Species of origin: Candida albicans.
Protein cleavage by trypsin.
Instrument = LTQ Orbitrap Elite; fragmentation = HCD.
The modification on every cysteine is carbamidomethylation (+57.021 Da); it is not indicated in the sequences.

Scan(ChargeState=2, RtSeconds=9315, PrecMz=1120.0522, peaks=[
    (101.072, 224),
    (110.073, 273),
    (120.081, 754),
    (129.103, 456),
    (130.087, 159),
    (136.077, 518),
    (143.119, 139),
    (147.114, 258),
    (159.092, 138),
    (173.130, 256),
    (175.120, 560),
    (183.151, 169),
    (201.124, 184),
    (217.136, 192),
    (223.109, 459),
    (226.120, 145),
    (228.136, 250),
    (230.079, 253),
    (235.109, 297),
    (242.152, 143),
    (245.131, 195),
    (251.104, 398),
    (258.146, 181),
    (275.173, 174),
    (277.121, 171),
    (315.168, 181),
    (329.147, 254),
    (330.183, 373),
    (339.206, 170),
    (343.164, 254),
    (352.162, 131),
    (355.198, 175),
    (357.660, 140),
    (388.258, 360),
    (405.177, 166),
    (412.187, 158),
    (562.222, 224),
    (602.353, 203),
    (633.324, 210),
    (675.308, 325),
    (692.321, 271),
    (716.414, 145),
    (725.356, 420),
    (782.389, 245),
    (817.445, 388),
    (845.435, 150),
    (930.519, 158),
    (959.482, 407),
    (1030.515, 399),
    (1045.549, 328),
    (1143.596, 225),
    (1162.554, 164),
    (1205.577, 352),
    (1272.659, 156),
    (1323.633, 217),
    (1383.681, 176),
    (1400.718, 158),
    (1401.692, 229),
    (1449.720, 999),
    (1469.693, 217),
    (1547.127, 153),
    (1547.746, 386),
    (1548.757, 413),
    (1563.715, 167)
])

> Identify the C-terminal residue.
Residue: lysine (K).

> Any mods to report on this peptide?
Modifications to report: none.

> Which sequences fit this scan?
SYVDNLFEQLANENDVLQK
Match confidence: 0.98

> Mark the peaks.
{"120.08": "immonium F", "136.08": "immonium Y", "223.11": "a2", "129.10": "y1-H2O", "1548.76": "y13 isotope", "959.48": "y8", "1030.52": "y9", "251.10": "b2", "1547.75": "y13", "388.26": "y3", "675.31": "b6-NH3", "692.32": "b6", "147.11": "y1", "329.15": "int(VDN)", "343.16": "int(DNL)", "1143.60": "y10", "101.07": "immonium Q", "562.22": "b5-NH3", "602.35": "y5", "258.15": "y2-NH3", "1383.68": "y12-NH3", "275.17": "y2", "405.18": "int(FEQ)", "130.09": "y1-NH3", "1400.72": "y12", "845.44": "y7"}